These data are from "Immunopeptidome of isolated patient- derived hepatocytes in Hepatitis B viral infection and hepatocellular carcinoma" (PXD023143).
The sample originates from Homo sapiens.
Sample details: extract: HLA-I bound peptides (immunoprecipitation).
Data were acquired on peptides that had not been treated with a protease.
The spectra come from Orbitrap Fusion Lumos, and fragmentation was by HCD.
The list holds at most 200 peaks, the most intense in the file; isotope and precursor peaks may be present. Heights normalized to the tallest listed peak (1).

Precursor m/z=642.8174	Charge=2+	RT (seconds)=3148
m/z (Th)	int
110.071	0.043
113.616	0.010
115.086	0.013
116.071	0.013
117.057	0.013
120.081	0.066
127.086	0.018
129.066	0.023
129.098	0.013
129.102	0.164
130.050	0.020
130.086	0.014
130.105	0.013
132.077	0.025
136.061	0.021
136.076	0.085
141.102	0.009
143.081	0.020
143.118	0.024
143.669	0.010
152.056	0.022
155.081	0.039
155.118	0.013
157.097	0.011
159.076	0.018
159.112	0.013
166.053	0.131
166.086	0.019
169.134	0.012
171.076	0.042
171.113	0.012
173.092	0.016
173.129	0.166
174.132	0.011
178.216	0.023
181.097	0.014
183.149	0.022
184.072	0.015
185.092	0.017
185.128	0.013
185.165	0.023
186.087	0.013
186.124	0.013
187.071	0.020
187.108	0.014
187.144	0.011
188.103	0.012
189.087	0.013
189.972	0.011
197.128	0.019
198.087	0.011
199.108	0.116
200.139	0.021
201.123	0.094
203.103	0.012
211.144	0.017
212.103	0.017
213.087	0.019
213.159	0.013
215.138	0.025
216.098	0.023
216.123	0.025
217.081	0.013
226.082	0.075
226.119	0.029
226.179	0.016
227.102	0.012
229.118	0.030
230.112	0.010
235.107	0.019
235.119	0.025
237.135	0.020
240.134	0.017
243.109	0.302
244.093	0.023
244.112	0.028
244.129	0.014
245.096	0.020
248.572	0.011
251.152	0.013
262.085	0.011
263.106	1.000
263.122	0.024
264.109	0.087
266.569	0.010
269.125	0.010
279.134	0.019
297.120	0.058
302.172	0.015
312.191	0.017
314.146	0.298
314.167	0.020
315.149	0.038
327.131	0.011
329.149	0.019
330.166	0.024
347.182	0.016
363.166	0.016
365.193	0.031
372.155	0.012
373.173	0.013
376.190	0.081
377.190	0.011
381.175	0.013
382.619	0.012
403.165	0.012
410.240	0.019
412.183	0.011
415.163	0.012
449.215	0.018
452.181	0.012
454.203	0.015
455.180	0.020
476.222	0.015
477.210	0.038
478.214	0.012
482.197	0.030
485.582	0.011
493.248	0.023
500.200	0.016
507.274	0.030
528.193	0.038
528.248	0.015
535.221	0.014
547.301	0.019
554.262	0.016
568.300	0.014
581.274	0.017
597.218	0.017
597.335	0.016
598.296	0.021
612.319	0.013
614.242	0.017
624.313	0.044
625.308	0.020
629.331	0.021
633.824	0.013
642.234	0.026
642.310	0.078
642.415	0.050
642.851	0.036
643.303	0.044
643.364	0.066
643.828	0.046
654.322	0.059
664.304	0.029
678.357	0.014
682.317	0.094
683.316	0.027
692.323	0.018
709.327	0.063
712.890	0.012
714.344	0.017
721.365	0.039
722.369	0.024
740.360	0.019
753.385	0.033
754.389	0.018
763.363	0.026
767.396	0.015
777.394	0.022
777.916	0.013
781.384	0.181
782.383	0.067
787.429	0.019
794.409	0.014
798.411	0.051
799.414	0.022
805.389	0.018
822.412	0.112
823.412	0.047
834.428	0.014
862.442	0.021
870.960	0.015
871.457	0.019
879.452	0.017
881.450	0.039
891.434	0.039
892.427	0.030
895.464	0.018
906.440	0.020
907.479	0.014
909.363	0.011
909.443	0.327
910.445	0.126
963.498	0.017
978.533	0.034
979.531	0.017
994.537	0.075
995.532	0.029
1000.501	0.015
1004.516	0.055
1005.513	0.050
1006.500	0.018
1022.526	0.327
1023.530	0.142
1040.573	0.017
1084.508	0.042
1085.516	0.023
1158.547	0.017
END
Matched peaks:
y1 +M(+15.99)	166.053
y2 +P	263.106
y3 +L	376.190
y9	1084.508
b2 +SL	201.123
b3 +T	302.172
b6 +DQH	682.317
b7 +V	781.384
b8 +Q	909.443
b9 +L	1022.526
y2-CH4SO	199.108
y2-H2O	245.096
y3-CH4SO	312.191
b6-H2O	664.304
b8-H2O	891.434
b9-H2O	1004.516
a2	173.129
a6	654.322
a7	753.385
a8	881.450
a9	994.537
internal LP-CO	183.149
internal LT-CO	187.144
internal TD-CO	189.087
internal LT-H2O	197.128
internal LP	211.144
internal LT	215.138
internal DQ-CO	216.098
internal TD	217.081
internal HV	237.135
internal DQ	244.093
internal LTD	330.166
internal QHV	365.193
internal TDQH	482.197
internal QHVQ	493.248
Imm-H	110.071
a2 M+1	174.132
y2 M+1	264.109
y3 M+1	377.190
b6 M+1	683.316
a7 M+1	754.389
b7 M+1	782.383
b8 M+1	910.445
a9 M+1	995.532
b9-H2O M+1	1005.513
b9 M+1	1023.530
y9 M+1	1085.516
Shortlist: {"SLTDQHVQLPM(+15.99)": "98%"}
Calculated mass: 1283.6180 Da
Mass error: +1.8 ppm
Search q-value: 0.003
From protein: 3-ketoacyl-CoA thiolase, mitochondrial (ACAA2, P42765)
Residues whose order the peaks leave open: S1-L2, D4-H6